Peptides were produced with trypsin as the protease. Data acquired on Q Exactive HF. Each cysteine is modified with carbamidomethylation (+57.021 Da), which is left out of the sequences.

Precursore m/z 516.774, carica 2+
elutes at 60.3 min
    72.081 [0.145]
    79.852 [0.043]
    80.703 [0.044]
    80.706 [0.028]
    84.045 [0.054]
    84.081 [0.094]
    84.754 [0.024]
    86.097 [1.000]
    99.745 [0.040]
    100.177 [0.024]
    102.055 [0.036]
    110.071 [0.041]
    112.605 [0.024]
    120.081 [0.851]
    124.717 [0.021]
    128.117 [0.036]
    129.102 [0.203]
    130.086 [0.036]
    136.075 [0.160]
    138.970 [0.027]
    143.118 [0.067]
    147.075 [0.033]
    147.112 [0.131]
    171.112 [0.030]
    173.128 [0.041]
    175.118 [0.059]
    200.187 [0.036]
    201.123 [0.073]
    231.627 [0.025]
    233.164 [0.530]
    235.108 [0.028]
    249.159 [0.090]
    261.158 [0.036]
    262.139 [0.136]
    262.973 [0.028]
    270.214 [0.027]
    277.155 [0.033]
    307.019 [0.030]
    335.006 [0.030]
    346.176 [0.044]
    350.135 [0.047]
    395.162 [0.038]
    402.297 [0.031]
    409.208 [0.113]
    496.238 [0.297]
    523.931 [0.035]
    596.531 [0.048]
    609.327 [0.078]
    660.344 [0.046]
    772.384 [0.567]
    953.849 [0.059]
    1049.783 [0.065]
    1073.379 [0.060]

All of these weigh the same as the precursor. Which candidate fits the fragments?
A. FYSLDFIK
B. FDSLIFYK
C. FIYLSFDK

Option C: FIYLSFDK.

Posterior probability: 0.99
Matched peaks: 84.081 is imm K-NH3, 86.097 is imm L/I, 120.081 is imm F, 129.102 is y1-H2O, 130.086 is y1-NH3, 136.075 is imm Y, 147.112 is y1, 173.128 is int. LS-CO, 201.123 is int. LS, 233.164 is a2, 235.108 is int. SF, 249.159 is int. IY-CO, 261.158 is b2, 262.139 is y2, 277.155 is int. IY, 350.135 is int. SFD, 409.208 is y3, 496.238 is y4, 609.327 is y5, 772.384 is y6